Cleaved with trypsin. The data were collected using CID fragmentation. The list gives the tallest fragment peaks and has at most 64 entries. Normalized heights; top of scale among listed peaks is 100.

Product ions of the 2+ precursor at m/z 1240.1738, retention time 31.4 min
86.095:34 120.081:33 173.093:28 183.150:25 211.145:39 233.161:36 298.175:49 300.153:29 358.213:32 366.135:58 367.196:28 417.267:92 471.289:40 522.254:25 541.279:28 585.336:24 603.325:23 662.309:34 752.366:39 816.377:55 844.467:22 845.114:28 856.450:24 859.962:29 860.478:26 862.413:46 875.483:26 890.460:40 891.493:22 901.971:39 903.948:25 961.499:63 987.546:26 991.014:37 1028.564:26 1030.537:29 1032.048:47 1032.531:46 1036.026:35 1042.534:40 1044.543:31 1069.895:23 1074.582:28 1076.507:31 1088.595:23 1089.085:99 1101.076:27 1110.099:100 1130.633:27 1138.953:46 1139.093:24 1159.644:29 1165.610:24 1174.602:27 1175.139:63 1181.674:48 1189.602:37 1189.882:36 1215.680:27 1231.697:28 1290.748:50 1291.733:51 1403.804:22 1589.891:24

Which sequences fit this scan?
FLPISSSSAADIPVHIQIDAITAL
P(correct): 0.99

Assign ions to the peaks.
417.267,y4
603.325,y6
844.467,y8
1290.748,y12
1403.804,y13
1589.891,y15
1110.099,y22++
358.213,b3
471.289,b4
890.460,b9
961.499,b10
1076.507,b11
1189.602,b12
1032.048,b20++
1088.595,b21++
1139.093,b22++
585.336,y6-H2O
1101.076,y22-H2O++
1165.610,b23-H2O++
233.161,a2
298.175,PIS internal
300.153,ADI internal
86.095,immonium L/I
120.081,immonium F

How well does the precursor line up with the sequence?
The m/z should be 1240.1758 in theory, so the error is -1.6 ppm.

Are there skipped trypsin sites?
There are none.